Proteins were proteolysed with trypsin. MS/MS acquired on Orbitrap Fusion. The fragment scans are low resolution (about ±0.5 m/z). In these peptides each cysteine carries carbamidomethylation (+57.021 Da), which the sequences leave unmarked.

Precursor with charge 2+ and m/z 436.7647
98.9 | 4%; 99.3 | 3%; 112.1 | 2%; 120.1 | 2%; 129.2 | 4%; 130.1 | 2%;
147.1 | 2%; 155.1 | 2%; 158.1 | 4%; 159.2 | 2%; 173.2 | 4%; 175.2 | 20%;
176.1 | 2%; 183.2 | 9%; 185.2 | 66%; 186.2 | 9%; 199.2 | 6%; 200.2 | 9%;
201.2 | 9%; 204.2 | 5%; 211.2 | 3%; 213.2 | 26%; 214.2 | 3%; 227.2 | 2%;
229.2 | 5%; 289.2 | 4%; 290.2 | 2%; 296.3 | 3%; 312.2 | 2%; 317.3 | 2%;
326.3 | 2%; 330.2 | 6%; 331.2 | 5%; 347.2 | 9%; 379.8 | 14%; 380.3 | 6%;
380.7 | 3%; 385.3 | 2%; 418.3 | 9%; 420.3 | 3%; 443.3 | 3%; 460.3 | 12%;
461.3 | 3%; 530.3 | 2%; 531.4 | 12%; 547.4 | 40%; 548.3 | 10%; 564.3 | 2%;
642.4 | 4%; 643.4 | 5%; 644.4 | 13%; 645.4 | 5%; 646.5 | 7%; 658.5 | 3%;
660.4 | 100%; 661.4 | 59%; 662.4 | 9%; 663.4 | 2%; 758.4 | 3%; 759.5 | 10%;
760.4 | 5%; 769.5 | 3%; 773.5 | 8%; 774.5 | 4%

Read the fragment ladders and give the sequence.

Precursor record: m/z 436.7647 | charge 2+ | neutral mass 871.515 Da.

The y series goes from the C-terminus, and its starting value is water plus a proton (19.018):
y1 175.2: +156.2 = R
y2 290.2: +115.0 = D
y3 347.2: +57.0 = G
y4 460.3: +113.1 = L/I
y5 547.4: +87.1 = S
y6 660.4: +113.0 = L/I
y7 773.5: +113.1 = L/I
Intact peptide (MH+) less the final y ion: 99.0 = V

b ladder from the N-terminus, baseline proton = 1.007:
b2 213.2: +212.2 = a gap that fits D + P, or L/I + V (order open)
b3 326.3: +113.1 = L/I

The peptide matched here is VILSLGDR; its mass is calculated as 871.513 Da. The ladders do not distinguish L from I.

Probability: 99%
Labelled peaks: {"y6": 660.4, "a2": 185.2, "y5": 547.4, "b2": 213.2, "y1": 175.2, "y4": 460.3, "y5+i": 548.3, "y3": 347.2, "y7": 773.5, "y3-17": 330.2, "y6-17": 643.4, "y7+i": 774.5, "y6-18": 642.4, "y1-17": 158.1, "y4-17": 443.3, "y4+i": 461.3, "y2": 290.2, "y5-17": 530.3, "b3": 326.3}